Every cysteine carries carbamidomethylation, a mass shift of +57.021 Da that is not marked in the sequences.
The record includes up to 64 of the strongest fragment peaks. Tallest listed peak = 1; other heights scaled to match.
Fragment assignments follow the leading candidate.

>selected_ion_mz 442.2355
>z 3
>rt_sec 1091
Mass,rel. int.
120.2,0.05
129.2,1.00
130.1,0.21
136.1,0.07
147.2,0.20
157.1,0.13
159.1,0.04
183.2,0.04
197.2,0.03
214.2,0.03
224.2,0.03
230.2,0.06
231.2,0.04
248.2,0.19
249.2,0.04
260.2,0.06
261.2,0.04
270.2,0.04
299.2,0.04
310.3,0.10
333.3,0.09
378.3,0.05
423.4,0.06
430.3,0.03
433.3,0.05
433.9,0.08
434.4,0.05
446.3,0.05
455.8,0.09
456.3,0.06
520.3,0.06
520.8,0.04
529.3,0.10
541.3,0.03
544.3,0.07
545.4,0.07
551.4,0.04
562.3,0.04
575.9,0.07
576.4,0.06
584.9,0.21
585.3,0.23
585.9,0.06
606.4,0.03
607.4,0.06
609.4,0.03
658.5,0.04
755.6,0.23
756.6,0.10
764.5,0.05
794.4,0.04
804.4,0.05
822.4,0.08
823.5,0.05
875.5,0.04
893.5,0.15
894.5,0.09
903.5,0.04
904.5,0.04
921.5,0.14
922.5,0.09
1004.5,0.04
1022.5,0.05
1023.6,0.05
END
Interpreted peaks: 147.2 -> y1 +K, 248.2 -> y2 +T, 607.4 -> y5 +PYV, 455.8 -> y7 2+ +FR, 520.3 -> y8 2+ +E, 584.9 -> y9 2+ +E, 157.1 -> b2 +GV, 562.3 -> b5 +EEF, 230.2 -> y2-H2O, 893.5 -> y7-NH3, 129.2 -> a2 or y1-H2O, 120.2 -> Imm-F, 136.1 -> Imm-Y, 894.5 -> y7-NH3 isotope
Matches:
1) GVEEFRPYVTK: 0.99
Formula: C61H93N15O18
Calculated monoisotopic mass: 1323.6823 Da
Precursor error: +1.8 ppm
Explained intensity: 43%
Backbone bonds with an ion: 7 of 10
Protein: Large ribosomal subunit protein uL14 (rpl14, A9A5I5)
Protein positions: 8-18
Organism: Nitrosopumilus maritimus
Neutral mass: 1323.685 Da
Order not fixed by the main ion series: G1-V2, P7-V9

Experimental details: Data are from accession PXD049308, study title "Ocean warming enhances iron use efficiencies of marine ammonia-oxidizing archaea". The sample originates from Nitrosopumilus maritimus SCM1. The sample: strain: SCM1; material: whole cells; medium: trace metal clean medium with 1 mM ammonia. Digestion protease: trypsin. MS instrument: Orbitrap Fusion. Fragment masses are of low resolution, good to about 0.5 m/z.